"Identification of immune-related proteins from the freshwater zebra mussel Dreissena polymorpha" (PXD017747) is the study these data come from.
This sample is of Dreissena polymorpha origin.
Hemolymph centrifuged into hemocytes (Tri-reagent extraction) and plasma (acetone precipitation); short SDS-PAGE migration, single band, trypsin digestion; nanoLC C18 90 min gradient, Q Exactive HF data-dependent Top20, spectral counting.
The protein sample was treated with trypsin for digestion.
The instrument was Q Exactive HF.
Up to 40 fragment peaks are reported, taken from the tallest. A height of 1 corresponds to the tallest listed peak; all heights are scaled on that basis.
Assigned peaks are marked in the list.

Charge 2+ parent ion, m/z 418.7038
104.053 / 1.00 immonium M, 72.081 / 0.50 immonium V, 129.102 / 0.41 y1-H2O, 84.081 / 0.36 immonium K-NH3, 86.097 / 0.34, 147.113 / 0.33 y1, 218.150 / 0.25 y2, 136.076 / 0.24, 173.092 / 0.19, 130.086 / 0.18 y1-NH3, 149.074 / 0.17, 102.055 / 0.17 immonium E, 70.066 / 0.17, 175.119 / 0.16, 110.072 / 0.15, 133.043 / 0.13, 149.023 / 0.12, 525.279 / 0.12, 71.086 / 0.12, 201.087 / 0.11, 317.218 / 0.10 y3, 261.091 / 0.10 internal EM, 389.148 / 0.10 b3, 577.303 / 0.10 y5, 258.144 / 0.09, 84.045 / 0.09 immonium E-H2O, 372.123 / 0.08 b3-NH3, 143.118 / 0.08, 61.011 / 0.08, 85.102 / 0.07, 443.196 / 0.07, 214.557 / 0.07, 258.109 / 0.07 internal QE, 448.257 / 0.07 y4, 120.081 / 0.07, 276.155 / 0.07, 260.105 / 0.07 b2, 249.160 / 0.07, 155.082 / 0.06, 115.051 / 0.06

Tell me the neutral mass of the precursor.
835.393 Da, from (m/z − 1.00728) × 2.

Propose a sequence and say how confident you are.
* MQEMVAK 0.99

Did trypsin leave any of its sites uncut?
The peptide contains none.